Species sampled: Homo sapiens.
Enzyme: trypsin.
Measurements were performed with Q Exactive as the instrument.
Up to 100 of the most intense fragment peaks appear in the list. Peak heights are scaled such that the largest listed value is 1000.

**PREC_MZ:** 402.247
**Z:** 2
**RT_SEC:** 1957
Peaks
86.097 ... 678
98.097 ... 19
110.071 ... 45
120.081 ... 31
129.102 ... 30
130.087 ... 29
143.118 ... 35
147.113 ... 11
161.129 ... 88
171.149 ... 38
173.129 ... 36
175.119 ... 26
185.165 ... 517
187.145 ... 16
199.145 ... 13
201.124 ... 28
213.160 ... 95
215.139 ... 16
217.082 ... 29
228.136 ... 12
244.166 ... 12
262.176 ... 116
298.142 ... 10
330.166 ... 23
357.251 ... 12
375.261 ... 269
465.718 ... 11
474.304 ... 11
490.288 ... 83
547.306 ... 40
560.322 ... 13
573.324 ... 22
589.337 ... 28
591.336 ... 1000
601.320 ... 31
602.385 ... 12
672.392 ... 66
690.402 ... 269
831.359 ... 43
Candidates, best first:
1. LVTLETK: weak
2. IVTLETK: weak
I/L variants: identical fragment masses.
Measured neutral mass: 802.479 Da
Interpreted peaks, taking the likeliest candidate:
147.113  y1+
490.288  y4+
591.336  y5+
690.402  y6+
213.160  b2+
129.102  y1-H2O+
130.087  y1-NH3+
573.324  y5-H2O+
672.392  y6-H2O+
185.165  a2+
173.129  int. VT-CO
187.145  int. TL-CO
201.124  int. VT
215.139  int. TL
86.097  imm L/I